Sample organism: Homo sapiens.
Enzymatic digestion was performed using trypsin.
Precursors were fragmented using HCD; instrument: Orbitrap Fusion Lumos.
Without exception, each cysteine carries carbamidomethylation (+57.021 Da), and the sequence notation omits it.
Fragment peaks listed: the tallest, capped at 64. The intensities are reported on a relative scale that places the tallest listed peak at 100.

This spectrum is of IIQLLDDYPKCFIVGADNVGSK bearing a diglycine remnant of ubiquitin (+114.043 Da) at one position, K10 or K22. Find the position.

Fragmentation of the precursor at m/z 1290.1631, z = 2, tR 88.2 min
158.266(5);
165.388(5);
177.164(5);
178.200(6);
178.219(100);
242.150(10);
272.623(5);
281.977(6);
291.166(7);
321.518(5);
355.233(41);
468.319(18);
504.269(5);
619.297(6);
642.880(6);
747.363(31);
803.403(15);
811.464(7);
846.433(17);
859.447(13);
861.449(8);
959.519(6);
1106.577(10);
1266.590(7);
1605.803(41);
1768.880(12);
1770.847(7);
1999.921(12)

For y8 at 747.363, y9 at 846.433 and y11 at 1106.577, K10 gives a match and placement on K22 gives none. IIQLLDDYPK(gg)CFIVGADNVGSK, modified at K10.

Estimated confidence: 99%
Peak assignments:
mz,ion
242.150,int. IQ
291.166,y3
355.233,b3
468.319,b4
504.269,y5
619.297,y6
747.363,y8
803.403,y14^2
811.464,b7
846.433,y9
859.447,int. PK(gg)CFIV
959.519,y10
1106.577,y11
1266.590,y12
1605.803,y14
1768.880,y15